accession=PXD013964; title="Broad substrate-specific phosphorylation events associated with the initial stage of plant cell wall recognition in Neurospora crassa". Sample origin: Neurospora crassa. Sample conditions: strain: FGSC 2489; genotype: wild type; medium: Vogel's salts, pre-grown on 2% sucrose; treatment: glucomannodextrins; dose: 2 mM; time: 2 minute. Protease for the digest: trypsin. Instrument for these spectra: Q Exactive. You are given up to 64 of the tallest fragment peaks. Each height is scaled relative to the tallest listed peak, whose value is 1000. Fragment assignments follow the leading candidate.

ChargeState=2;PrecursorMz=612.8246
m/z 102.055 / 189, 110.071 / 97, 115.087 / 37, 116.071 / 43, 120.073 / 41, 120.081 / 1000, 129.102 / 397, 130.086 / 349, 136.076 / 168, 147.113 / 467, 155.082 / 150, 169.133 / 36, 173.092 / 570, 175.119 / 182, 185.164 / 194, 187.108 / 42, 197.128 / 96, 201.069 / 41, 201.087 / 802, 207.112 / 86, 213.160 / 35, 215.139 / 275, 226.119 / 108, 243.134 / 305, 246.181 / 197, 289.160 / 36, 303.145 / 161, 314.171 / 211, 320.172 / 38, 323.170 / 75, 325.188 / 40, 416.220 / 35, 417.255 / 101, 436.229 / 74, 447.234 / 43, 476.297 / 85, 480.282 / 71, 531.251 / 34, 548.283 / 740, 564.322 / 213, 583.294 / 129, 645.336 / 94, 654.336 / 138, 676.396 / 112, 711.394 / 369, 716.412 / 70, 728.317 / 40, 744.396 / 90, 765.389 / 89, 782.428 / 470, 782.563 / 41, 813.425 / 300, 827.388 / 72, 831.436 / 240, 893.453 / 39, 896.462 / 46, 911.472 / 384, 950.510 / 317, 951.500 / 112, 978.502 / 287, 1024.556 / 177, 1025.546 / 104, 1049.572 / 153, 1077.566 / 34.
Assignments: y(1) +K = 147.113; y(3) +NR = 417.255; y(4) +F = 564.322; y(5) +F = 711.394; y(6) +A = 782.428; y(7) +E = 911.472; y(8) +L = 1024.556; b(2) +AE = 201.087; b(3) +L = 314.171; y(1)-H2O = 129.102; y(1)-NH3 = 130.086; y(7)-H2O = 893.453; y(7)-H2O^2 = 447.234; b(9)-NH3^2 = 531.251; a(2) = 173.092; int. EL-CO = 215.139; int. EL = 243.134; imm(E) = 102.055; imm(F) = 120.081
Putative peptide: AELEAFFNRK
Certainty: 0.99
PTMs: none
Chemical formula: C56H85N15O16
Calculated monoisotopic mass: 1223.6299 Da
Error: +3.9 ppm
Share of listed intensity explained: 54%
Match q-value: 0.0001
Protein's organism: Neurospora crassa
Neutral mass: 1223.635 Da
Residues whose order the peaks leave open: A1-E2, N8-R9